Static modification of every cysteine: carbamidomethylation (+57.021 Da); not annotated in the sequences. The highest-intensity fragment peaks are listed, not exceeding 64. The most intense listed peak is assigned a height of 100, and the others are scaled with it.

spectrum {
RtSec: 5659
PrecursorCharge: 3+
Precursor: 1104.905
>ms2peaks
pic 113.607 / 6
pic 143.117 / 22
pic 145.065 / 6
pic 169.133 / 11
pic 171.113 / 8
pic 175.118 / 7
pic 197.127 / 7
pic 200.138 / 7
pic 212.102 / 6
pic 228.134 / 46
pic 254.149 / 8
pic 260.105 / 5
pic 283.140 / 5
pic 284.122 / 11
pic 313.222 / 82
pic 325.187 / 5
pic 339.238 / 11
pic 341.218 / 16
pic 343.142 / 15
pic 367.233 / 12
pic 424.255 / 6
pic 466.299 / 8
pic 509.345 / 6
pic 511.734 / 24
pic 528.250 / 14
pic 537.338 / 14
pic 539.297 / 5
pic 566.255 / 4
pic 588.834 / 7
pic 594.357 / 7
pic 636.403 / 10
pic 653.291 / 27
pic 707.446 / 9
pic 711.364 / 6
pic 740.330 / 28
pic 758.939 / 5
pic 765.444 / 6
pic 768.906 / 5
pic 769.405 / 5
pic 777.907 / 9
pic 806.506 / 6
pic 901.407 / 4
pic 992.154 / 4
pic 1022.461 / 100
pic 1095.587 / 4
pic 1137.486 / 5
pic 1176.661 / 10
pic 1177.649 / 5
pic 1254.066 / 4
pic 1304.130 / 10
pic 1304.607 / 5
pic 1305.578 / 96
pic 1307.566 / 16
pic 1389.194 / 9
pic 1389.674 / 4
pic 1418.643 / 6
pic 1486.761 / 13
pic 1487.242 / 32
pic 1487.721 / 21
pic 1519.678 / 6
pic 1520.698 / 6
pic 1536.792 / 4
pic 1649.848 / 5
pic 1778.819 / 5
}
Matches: {"LGGIPVGIVAVETQTVMQTIPADPGQPDSHER": 0.90}
Modifications: none | Formula: C143H234N40O48S | Protein match: Uncharacterized protein (AXG93_399s1250, A0A176WL04) | Protein positions: 1873-1904 | Neutral mass: 3311.693 Da
Assignments: 143.117 -> a2, 169.133 -> int PV-CO, 171.113 -> b2, 175.118 -> y1, 197.127 -> int PV, 200.138 -> a3, 228.134 -> b3, 254.149 -> int PVG, 260.105 -> int MQ, 283.140 -> int PGQ, 284.122 -> int PAD, 313.222 -> a4, 325.187 -> int GGIP, 341.218 -> b4, 367.233 -> int GIPV, 466.299 -> int PVGIV, 509.345 -> a6, 511.734 -> y9 2+, 528.250 -> y4, 537.338 -> b6, 566.255 -> int PADPGQ, 594.357 -> b7, 653.291 -> y12 2+, 707.446 -> b8, 740.330 -> y6, 806.506 -> b9, 1022.461 -> y9, 1137.486 -> y10, 1305.578 -> y12, 1778.819 -> y16

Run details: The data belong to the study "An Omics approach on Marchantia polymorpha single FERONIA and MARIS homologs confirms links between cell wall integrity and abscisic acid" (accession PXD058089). The sample was taken from Marchantia polymorpha. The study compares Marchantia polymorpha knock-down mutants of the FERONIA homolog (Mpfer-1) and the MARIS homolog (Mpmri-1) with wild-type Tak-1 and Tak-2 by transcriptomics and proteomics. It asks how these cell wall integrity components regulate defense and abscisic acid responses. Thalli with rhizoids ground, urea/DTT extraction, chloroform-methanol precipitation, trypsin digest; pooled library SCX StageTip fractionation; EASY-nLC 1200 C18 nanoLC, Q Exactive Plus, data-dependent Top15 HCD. Sample conditions: run type: fraction series; material: thallus with rhizoids; pooled conditions: Tak-1, Tak-2, Mpfer-1, Mpmri-1; extract: strong cation exchange fractionation; fraction: SCX fraction 8. The protein sample was treated with trypsin for digestion. Fragment spectra were generated by HCD and measured on Q Exactive Plus.